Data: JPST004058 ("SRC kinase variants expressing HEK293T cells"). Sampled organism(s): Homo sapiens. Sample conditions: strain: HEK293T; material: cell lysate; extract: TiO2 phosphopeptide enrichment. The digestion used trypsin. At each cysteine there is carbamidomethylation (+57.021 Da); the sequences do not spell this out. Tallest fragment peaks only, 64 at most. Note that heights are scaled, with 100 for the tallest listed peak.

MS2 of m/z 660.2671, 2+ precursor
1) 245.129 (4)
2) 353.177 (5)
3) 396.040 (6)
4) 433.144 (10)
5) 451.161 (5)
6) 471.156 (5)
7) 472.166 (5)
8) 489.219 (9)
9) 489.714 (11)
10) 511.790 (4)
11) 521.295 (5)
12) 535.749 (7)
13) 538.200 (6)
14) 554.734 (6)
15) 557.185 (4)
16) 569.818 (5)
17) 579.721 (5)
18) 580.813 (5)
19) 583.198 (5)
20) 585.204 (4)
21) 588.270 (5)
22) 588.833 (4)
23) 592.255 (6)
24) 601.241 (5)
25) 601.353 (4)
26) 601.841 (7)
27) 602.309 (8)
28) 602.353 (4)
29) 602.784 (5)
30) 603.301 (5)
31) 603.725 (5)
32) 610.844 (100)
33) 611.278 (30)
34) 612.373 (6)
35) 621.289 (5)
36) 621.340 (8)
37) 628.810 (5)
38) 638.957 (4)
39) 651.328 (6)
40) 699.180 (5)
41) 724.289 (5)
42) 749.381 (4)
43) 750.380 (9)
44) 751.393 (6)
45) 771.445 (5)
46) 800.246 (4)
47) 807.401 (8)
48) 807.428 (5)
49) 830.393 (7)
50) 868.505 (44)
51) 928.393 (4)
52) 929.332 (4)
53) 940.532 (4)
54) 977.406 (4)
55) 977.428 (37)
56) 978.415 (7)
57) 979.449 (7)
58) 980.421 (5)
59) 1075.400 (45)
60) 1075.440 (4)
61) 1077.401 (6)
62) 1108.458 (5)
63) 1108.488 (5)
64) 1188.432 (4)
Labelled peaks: y6 at 699.180, y7 at 800.246, y9 at 1075.400, y9++ at 538.200, y10++ at 603.725, b2 at 245.129, b5 at 621.340, b6 at 750.380, b7 at 807.401, y5-H3PO4 at 472.166, y9-H3PO4 at 977.428, y9-H3PO4++ at 489.219, y10-H3PO4 at 1108.458, y10-H2O at 1188.432, y10-H3PO4++ at 554.734, precursor-H3PO4++ at 611.278
Shortlist:
1) LMFKTEGPDS[+79.9663]D, 99%
Modified residues: phosphorylation on S10
Explained intensity: 33%
Bond coverage: 6 of 10
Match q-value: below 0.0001
Protein: Cellular tumor antigen p53 (TP53, P04637)
Position in protein: 383-393
Precursor neutral mass: 1318.520 Da
Residues the ladder does not order: F3-K4, P8-D11